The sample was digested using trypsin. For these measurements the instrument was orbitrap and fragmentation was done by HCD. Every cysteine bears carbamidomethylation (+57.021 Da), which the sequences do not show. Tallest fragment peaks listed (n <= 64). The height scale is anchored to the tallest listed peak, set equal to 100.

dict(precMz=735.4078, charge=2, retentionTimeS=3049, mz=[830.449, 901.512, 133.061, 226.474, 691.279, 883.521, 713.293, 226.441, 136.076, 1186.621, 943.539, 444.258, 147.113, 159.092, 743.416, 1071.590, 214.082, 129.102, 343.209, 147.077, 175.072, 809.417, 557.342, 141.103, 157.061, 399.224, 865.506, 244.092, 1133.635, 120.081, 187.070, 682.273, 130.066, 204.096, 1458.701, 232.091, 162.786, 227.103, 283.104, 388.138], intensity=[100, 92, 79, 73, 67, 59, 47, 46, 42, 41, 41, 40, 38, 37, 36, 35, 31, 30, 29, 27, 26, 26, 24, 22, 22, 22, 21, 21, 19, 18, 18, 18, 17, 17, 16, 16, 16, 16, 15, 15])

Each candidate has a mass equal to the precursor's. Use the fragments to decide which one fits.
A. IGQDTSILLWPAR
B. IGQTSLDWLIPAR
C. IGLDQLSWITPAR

Select C (IGLDQLSWITPAR). Per candidate, the matched b and y ions number 1 for A, 1 for B and 9 for C.

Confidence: near certain
Peak assignments:
ion	m/z
Imm-W	159.092
y3	343.209
b4	399.224
y4	444.258
y5	557.342
y6	743.416
y7	830.449
y8	943.539
y9	1071.590
y10	1186.621